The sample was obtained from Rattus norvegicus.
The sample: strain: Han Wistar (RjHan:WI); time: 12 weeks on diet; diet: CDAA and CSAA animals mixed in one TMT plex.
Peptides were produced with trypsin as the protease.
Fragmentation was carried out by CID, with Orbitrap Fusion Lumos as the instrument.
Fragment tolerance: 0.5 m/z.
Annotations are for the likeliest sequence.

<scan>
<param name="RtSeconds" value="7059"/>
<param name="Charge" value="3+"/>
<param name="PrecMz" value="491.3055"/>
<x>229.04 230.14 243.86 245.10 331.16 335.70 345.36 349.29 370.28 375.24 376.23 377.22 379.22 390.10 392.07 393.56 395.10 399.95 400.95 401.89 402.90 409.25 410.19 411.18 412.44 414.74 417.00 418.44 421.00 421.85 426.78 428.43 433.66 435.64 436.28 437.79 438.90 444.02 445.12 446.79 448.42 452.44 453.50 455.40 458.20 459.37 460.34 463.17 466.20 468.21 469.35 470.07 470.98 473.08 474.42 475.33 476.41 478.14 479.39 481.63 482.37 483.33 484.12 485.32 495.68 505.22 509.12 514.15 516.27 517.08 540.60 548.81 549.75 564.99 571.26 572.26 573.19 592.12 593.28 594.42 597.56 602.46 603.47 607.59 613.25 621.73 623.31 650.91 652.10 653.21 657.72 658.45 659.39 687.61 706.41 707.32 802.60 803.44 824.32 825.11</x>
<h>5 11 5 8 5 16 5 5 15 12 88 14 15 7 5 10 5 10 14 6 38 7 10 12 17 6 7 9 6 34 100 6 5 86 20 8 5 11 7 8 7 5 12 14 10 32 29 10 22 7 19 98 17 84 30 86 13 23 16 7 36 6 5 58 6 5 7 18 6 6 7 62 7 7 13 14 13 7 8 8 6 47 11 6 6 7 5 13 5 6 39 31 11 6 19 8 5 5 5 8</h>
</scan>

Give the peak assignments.
y1 376.23; y3 602.46; y5 802.60; b2 514.15; b3 613.25; b4++ 335.70; b5++ 379.22; b6++ 435.64; b8++ or y8++ 548.81; precursor-H2O+++ 485.32; y3 isotope 603.47

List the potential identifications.
[TMT6plex]-M[Oxidation]HVGSLLLK[TMT6plex]
Confidence in the match: almost certain
Alternatives: none close

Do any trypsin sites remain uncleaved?
No missed sites.

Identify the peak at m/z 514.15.
The signal at m/z 514.15 is annotated b2: the first 2 residues (MH), charge 1+.